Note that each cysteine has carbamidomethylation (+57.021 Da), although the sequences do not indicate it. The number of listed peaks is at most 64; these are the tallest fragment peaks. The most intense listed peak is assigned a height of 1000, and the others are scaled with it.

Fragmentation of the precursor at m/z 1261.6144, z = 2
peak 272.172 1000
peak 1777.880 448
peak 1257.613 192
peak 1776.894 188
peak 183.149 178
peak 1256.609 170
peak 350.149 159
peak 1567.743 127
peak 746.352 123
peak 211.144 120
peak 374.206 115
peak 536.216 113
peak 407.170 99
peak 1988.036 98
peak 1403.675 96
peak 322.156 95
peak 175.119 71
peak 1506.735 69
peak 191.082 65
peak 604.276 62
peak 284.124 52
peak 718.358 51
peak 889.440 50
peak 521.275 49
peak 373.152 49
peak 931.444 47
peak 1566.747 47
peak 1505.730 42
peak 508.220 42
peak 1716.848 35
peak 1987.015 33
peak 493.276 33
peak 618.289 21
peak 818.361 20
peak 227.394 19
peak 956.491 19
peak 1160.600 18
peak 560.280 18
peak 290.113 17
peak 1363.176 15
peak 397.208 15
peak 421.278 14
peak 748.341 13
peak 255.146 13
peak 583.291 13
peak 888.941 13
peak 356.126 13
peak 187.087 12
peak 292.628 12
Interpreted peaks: 175.12 -> y1 +R; 272.17 -> y2 +P; 618.29 -> y6; 818.36 -> y8 +AE; 931.44 -> y9 +L; 1256.61 -> y12 +PVE; 1403.68 -> y13 +F; 1566.75 -> y14 +Y; 1776.89 -> y16 +PI; 888.94 -> y16²⁺; 1987.02 -> y18 +PI; 350.15 -> b2 +YW; 407.17 -> b3 +G; 536.22 -> b4 +E; 746.35 -> b6 +PI; 956.49 -> b8 +PI; 255.15 -> y2-NH3; 322.16 -> a2; 508.22 -> a4; 718.36 -> a6; 183.15 -> int. PI-CO; 211.14 -> int. PI; 284.12 -> int. GEP; 373.15 -> int. WGE; 374.21 -> int. PIY; 397.21 -> int. GEPI; 421.28 -> int. PIPI; 521.28 -> int. PIYF; 1257.61 -> y12 13C
Match: YWGEPIPIYFPVELAEGSSDPR
Est. probability: 99%
Not ruled out: -
Modified residues: none | Formula: C119H168N26O35 | Calculated monoisotopic mass: 2521.2165 Da | Matched intensity: 73% | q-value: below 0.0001 | Protein: Leucine--tRNA ligase (leuS, Q1D544) | Location: 432-453 | Organism: Myxococcus xanthus | Residues whose order the peaks leave open: Y1-W2, P5-I6, P7-I8, P11-E13, A15-E16, G17-D20

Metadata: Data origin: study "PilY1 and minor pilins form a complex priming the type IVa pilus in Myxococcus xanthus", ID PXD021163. Organism(s): Myxococcus xanthus DK 1622. Conditions of this sample: strain: DK1622 derivative. Digestion protease: trypsin. Measurements were performed with Q Exactive as the instrument.